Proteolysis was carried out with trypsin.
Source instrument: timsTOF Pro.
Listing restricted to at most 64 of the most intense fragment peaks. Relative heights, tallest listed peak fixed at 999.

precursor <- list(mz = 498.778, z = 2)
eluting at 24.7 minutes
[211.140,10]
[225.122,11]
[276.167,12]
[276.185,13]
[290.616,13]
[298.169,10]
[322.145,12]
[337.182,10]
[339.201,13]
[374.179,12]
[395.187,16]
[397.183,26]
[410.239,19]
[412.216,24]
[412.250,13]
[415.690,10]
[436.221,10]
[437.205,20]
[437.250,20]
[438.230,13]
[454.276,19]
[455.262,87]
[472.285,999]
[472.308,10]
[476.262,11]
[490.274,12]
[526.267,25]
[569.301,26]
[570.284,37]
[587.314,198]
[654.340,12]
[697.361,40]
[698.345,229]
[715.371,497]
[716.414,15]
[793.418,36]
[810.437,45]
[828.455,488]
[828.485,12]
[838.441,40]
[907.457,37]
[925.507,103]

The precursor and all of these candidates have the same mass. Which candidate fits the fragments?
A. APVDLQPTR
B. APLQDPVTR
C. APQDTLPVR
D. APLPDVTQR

Choose B, APLQDPVTR.

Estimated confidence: 0.99
Assignments: 276.167 [y2], 472.285 [y4], 587.314 [y5], 715.371 [y6], 828.455 [y7], 925.507 [y8], 410.239 [b4], 454.276 [y4-18], 455.262 [y4-17], 569.301 [y5-18], 570.284 [y5-17], 697.361 [y6-18], 698.345 [y6-17], 810.437 [y7-18], 339.201 [int(PLQ)]